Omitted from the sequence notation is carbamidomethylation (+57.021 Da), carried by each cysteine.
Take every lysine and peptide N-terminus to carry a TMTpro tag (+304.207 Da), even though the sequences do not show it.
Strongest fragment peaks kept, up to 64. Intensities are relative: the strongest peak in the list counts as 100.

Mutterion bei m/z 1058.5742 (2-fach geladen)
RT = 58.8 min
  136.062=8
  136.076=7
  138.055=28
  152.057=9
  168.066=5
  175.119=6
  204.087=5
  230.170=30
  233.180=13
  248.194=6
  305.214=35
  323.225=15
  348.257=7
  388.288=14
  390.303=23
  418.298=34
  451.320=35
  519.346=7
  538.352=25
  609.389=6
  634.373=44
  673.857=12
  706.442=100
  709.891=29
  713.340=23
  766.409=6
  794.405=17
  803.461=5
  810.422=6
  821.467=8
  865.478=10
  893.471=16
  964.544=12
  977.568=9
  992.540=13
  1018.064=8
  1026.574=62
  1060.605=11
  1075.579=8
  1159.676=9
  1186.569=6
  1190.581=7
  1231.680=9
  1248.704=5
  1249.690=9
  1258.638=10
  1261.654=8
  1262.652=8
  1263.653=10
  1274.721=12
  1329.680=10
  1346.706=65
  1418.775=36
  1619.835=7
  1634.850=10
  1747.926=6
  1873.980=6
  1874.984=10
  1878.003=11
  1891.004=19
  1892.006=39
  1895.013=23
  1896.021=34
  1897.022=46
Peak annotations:
y1 +K: 451.320
y2 +S: 538.352
y3 +A: 609.389
y4 +P: 706.442
y5 +D: 821.467
y6 +R: 977.568
b1 +L: 418.298
b2 +T: 519.346
b3 +D: 634.373
b4 +C: 794.405
b5 +V: 893.471
b6 +V: 992.540
y5-H2O: 803.461
y7-CH4SO: 1060.605
y8-CH4SO: 1159.676
y10-CH4SO: 1418.775
y12-CH4SO: 1634.850
b7-CH4SO: 1075.579
b8-CH4SO: 1231.680
b9-CH4SO: 1346.706
a1: 390.303
a4: 766.409
a5: 865.478
a6: 964.544
precursor-CH4SO(2+): 1026.574
cleaved tag: 305.214
Top candidate: LTDCVVM(ox)RDPASK
Confidence: 99%
Chemical formula: C77[13C]14H156N20[15N]4O28S2 | Calculated monoisotopic mass: 2115.1313 Da | Matched intensity: 54% | Backbone bonds with an ion: 12 of 12 | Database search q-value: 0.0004 | Observed mass: 2115.134 Da | Residues the ladder does not order: none

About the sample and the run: Sample origin: Mus musculus. Sample details: run type: fraction series; material: leukemia cells from xenograft; health: CRLF2-rearranged Ph-like B-cell acute lymphoblastic leukemia; treatment: ruxolitinib in vivo; extract: TiO2 phosphopeptide enrichment; mixed channels: ruxolitinib 0, 3, 7, 28, 56 days in two xenograft models; fraction: 16. Digest: trypsin. Instrument used: Q Exactive HF. Fragmentation used: HCD.